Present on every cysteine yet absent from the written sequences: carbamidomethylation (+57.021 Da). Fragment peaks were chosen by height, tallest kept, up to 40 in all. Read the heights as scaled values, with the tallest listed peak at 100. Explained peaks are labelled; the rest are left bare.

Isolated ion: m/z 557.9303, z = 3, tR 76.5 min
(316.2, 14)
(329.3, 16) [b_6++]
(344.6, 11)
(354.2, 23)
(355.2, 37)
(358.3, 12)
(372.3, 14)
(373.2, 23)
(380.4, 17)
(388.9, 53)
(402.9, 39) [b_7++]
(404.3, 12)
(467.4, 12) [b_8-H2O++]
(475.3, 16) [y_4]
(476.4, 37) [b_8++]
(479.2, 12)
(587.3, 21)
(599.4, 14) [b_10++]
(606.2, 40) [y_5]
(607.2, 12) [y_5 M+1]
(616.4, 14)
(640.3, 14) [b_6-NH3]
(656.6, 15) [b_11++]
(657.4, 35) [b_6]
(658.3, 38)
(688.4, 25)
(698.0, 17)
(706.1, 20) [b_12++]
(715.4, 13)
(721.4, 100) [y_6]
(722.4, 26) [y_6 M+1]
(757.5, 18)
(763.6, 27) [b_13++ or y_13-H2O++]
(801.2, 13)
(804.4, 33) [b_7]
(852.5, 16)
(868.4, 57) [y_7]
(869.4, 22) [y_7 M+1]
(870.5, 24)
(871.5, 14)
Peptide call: KREDGAFFDMNVDK
Match confidence: 99%
Close rivals: none
Share of listed intensity explained: 55%
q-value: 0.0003
Measured neutral mass: 1670.769 Da
Order taken from the database: K1-A6, D13-K14

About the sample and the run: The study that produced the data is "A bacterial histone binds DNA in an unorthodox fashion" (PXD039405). Sample details: organism: Bdellovibrio bacteriovorus; material: cells; extract: sucrose gradient top fraction (soluble cytosolic proteins); method: LTQ Orbitrap Velos, CID, 120 min stepped gradient. enzyme=trypsin. The spectra were recorded with CID fragmentation. The fragment scans are low resolution (about ±0.5 m/z).